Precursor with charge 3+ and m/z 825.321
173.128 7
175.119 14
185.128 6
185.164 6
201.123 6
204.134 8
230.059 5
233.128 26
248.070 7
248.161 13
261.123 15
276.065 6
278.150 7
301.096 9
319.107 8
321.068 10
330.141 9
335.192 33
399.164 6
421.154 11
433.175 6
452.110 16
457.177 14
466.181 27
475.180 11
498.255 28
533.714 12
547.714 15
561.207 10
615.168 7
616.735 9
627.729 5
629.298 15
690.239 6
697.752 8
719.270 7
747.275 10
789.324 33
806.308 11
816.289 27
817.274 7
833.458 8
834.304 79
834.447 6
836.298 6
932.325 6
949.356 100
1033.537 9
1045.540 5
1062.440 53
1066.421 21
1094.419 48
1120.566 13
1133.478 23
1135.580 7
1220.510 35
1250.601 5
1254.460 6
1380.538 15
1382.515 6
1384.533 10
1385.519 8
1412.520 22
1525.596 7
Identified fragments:
- y2 +TK, 248.161
- y3 +S, 335.192
- y4 +Y, 498.255
- y5 +M, 629.298
- y6 +C[Carbamidomethyl], 789.324
- y7 +C[Carbamidomethyl], 949.356
- y7^2, 475.180
- y8 +I, 1062.440
- y9 +A, 1133.478
- y10 +S, 1220.510
- y11 +C[Carbamidomethyl], 1380.538
- b2 +DC[Carbamidomethyl], 276.065
- b4 +ER, 561.207
- b6 +EG, 747.275
- b7 +S, 834.304
- b8^2 +P, 466.181
- b9 +Y, 1094.419
- b9^2, 547.714
- b10 +C[Carbamidomethyl], 1254.460
- b10^2, 627.729
- b12 +SA, 1412.520
- b13 +I, 1525.596
- y7-17, 932.325
- b7-18, 816.289
- b7-17, 817.274
- b8-18^2, 457.177
- b12-18^2, 697.752
- a2, 248.070
- a7, 806.308
- a9, 1066.421
- a12, 1384.533
- internal AI, 185.128
- internal PY-28, 233.128
- internal PY, 261.123
- internal C[Carbamidomethyl]SA-18, 301.096
- internal C[Carbamidomethyl]SA, 319.107
- internal C[Carbamidomethyl]C[Carbamidomethyl], 321.068
- internal PYC[Carbamidomethyl], 421.154
- internal C[Carbamidomethyl]C[Carbamidomethyl]M, 452.110
- internal C[Carbamidomethyl]C[Carbamidomethyl]MY, 615.168
Sequence: DC[Carbamidomethyl]EREGSPYC[Carbamidomethyl]SAIC[Carbamidomethyl]C[Carbamidomethyl]MYSTK
Estimated probability: 99%
Also possible: nothing close
Molecular formula: C98H152N28O37S5
Share of listed intensity explained: 82%
Bond coverage: 15 of 19
Observed mass: 2472.941 Da
Order not shown by the fragments: D1-C2, E3-R4, E5-G6, T19-K20

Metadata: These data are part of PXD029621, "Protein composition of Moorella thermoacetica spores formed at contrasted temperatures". The biological source of the sample is Moorella thermoacetica ATCC 39073. The study asks how sporulation temperature affects the structure and protein composition of Moorella thermoacetica spores. Spores were produced at the optimal (55 °C) or low-limit (45 °C) temperature, and total spore protein extracts were compared by label-free shotgun proteomics on three biological replicates per temperature. Recorded for this sample: strain: ATCC 39073; material: spores; treatment: sporulation at 55 °C; medium: meat liver agar; extract: total spore protein extract. Digested with trypsin. Data were collected with HCD fragmentation on Exactive Plus.